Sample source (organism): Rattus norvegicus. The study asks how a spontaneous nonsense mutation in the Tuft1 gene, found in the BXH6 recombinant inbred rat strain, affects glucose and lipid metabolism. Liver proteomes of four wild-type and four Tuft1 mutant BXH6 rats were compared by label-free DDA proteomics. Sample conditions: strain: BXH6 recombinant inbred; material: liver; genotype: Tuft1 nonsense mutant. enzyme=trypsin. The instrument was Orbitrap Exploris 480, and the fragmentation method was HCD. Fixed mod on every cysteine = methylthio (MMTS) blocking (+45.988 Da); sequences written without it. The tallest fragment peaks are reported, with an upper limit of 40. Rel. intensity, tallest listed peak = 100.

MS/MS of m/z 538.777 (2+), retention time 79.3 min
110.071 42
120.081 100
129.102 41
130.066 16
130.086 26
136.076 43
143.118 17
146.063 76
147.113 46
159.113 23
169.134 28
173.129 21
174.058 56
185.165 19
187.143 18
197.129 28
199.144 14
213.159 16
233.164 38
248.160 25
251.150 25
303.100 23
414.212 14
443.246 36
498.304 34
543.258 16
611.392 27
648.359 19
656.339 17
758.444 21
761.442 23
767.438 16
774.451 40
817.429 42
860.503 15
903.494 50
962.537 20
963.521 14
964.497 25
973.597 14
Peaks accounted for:
110.071	immonium H
129.102	y1-H2O
130.086	y1-NH3
136.076	immonium Y
146.063	a1
147.113	y1
174.058	b1
248.160	y2
251.150	int(LH)
303.100	b2
414.212	int(YLH)
443.246	y7-H2O^2
498.304	y4
543.258	int(EYLH)
611.392	y5
774.451	y6
903.494	y7
ID: (ac)-MEYLHITK
Assignment confidence: 99%
PTMs: acetylation on the N-terminus | Molecular formula: C49H77N11O14S | Monoisotopic mass: 1075.5372 Da | Explained intensity: 52% | Backbone bonds with an ion: 6 of 7 | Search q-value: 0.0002 | Protein match: Protein ABHD1 (Abhd1, Q5RK23) | Residues: 1-8 | Neutral mass: 1075.539 Da | Stretches of unproven order: H5-I6